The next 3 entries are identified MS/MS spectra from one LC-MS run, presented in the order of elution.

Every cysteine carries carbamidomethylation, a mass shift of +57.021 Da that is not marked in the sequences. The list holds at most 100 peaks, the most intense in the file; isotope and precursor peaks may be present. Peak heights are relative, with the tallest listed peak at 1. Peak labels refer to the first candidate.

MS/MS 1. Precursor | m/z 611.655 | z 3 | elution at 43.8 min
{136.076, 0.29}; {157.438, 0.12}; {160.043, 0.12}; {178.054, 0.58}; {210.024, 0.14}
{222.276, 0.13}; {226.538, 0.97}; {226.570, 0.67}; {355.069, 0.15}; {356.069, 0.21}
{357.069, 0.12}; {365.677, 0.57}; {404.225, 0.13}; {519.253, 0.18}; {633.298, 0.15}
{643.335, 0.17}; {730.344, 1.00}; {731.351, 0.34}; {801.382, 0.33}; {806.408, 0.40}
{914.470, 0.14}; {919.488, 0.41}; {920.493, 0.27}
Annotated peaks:
730.344 y7
365.677 y7^2
919.488 b9
806.408 b8
731.351 y7 13C
801.382 y8
136.076 imm Y
920.493 b9 13C
519.253 y5
643.335 b7
633.298 y6
914.470 y9
404.225 y4
Assignment: AADKGTVYILAPNDGTAR, probable, 90%
Modifications: none
Molecular formula: C79H129N23O27
Intensity explained: 58%

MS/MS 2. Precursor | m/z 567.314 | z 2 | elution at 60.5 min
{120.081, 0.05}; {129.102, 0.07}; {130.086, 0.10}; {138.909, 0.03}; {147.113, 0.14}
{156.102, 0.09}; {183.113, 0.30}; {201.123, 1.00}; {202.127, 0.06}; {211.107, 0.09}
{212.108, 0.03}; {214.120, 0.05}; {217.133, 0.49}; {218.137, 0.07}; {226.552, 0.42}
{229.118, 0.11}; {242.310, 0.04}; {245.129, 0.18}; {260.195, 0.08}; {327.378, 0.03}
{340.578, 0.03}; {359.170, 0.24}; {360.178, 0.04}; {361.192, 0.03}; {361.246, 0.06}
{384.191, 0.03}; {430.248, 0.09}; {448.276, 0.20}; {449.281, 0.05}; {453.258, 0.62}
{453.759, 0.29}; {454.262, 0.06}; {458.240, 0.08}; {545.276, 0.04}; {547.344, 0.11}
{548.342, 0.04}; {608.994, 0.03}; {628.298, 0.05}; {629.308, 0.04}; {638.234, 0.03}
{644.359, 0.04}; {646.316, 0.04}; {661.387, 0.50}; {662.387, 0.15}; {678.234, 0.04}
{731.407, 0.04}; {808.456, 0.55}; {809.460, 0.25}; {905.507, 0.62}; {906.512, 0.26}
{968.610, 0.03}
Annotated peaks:
201.123 a2
905.507 y8
453.258 y8^2
808.456 y7
661.387 y6
217.133 int PF-28
453.759 y8^2 13C
906.512 y8 13C
809.460 y7 13C
359.170 int PFN
448.276 y4
245.129 int PF
662.387 y6 13C
147.113 y1
229.118 b2
547.344 y5
130.086 y1-17
211.107 b2-18
458.240 int VPFN
260.195 y2
129.102 y1-18
218.137 int PF-28 13C
361.246 y3
202.127 a2 13C
454.262 y8^2 13C2
214.120 int NV
120.081 imm F
449.281 y4 13C
646.316 int PFNVST
644.359 y6-17
212.108 b2-18 13C
Assignment: EVPFNVSTLK, secure, 99%
Modifications: none
Molecular formula: C52H84N12O16
Intensity explained: 82%

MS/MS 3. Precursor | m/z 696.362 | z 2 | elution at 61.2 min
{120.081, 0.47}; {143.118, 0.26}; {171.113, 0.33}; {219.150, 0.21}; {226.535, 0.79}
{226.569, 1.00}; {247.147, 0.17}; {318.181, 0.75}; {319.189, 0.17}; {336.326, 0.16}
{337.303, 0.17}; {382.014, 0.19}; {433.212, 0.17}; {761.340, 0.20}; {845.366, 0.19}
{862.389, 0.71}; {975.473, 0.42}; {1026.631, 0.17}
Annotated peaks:
318.181 b3
862.389 y9
120.081 imm F
975.473 y10
171.113 b2
143.118 a2
761.340 y8
845.366 y9-17
Assignment: AVFVLTGGVDDNGK, probable, 90%
Modifications: none
Molecular formula: C61H98N16O21
Intensity explained: 51%

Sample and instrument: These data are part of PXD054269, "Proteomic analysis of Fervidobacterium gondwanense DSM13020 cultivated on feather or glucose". organism=Fervidobacterium gondwanense DSM 13020. Sample details: strain: DSM 13020; genome: CP126501. Proteins were proteolysed with trypsin. Instrument used: Orbitrap Exploris 480.